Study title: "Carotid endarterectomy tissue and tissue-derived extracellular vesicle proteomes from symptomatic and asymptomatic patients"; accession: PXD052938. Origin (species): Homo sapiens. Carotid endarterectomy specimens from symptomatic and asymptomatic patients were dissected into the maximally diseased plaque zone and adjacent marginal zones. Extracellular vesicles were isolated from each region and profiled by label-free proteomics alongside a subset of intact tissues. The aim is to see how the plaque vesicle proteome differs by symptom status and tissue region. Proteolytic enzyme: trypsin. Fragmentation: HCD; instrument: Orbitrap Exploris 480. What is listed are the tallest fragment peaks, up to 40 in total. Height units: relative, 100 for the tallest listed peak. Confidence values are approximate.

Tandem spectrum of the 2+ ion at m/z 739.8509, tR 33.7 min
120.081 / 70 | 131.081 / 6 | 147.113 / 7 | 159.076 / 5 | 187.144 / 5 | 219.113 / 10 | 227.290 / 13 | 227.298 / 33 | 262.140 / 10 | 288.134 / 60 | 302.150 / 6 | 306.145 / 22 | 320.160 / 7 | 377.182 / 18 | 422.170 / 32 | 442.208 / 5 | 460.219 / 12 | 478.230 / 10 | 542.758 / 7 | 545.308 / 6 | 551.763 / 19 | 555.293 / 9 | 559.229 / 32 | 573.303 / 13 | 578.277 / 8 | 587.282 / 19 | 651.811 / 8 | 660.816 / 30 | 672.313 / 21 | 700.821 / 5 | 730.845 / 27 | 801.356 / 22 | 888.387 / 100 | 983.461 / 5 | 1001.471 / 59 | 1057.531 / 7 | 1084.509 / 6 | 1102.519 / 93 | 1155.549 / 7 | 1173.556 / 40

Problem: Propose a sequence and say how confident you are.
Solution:
- GTFATLSELHC(cam)DK 99%

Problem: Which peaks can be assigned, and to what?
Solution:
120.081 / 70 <F immonium> | 131.081 / 6 <a2> | 147.113 / 7 <y1> | 159.076 / 5 <b2> | 187.144 / 5 <?> | 219.113 / 10 <int(FA)> | 227.290 / 13 <?> | 227.298 / 33 <?> | 262.140 / 10 <y2> | 288.134 / 60 <b3-H2O> | 302.150 / 6 <int(TFA-H2O)> | 306.145 / 22 <b3> | 320.160 / 7 <int(TFA)> | 377.182 / 18 <b4> | 422.170 / 32 <y3> | 442.208 / 5 <?> | 460.219 / 12 <b5-H2O> | 478.230 / 10 <b5> | 542.758 / 7 <y9-H2O^2+> | 545.308 / 6 <?> | 551.763 / 19 <y9^2+> | 555.293 / 9 <?> | 559.229 / 32 <y4> | 573.303 / 13 <b6-H2O> | 578.277 / 8 <y10-H2O^2+> | 587.282 / 19 <y10^2+> | 651.811 / 8 <y11-H2O^2+> | 660.816 / 30 <y11^2+> | 672.313 / 21 <y5> | 700.821 / 5 <?> | 730.845 / 27 <parent-H2O^2+> | 801.356 / 22 <y6> | 888.387 / 100 <y7> | 983.461 / 5 <y8-H2O> | 1001.471 / 59 <y8> | 1057.531 / 7 <b10> | 1084.509 / 6 <y9-H2O> | 1102.519 / 93 <y9> | 1155.549 / 7 <y10-H2O> | 1173.556 / 40 <y10>

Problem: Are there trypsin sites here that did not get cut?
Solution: None were missed.

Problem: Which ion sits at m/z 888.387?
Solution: m/z 888.387 represents y7, namely the last 7 residues (SELHCDK), charge 1+.